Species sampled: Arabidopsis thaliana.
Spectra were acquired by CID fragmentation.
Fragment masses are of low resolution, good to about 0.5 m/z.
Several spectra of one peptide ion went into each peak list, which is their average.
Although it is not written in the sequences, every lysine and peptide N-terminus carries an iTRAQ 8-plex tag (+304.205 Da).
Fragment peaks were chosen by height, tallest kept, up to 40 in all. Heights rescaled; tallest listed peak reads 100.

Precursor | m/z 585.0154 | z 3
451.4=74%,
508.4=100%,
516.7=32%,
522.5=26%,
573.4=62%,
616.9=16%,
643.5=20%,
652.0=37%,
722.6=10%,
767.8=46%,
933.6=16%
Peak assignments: 508.4 is y2; 451.4 is y1; 652.0 is b10(2+)
What it could be:
- ELTNGILEAGK [60%]
- another sequence or form [40%]